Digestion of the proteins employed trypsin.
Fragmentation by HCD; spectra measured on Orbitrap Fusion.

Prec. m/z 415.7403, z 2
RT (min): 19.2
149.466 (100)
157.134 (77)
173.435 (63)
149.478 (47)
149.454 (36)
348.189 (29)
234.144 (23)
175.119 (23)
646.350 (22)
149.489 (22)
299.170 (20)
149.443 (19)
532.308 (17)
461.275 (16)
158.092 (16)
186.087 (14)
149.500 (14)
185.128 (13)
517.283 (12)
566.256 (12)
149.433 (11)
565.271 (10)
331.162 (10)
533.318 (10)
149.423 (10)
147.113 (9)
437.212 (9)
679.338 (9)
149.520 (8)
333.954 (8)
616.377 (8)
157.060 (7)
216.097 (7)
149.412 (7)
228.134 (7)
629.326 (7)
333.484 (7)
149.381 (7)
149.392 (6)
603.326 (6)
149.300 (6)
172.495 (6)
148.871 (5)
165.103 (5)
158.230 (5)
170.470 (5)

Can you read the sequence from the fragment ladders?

The precursor ion (m/z 415.7403, charge 2+) has a neutral mass of 829.466 Da.

y ions read from the C-terminal end; the starting point is water plus a proton (19.018):
y1 147.113: +128.095 = K
y2 234.144: +87.031 = S
y3 348.189: +114.045 = N
y4 461.275: +113.086 = L/I
y5 532.308: +71.033 = A
y6 646.350: +114.042 = N
Gap from the last y ion to MH+: 184.12 = a gap consistent with A + L/I

Starting from a proton (1.007), the b series reads from the N-terminus:
b2 185.128: +184.121 = a gap consistent with A + L/I
b3 299.170: +114.042 = N

Result: <184.121>NALNSK, incomplete where a mass is shown. Mass does not tell L from I, so L stands for either.

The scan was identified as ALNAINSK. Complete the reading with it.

AL accounts for the 184.121 gap (calc. 184.121).
Whole peptide: calculated 829.466 Da, measured 829.466.

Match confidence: 99%
Annotation: 157.134 a2, 348.189 y3, 234.144 y2, 646.350 y6, 299.170 b3, 532.308 y5, 461.275 y4, 185.128 b2, 331.162 y3-NH3, 147.113 y1, 629.326 y6-NH3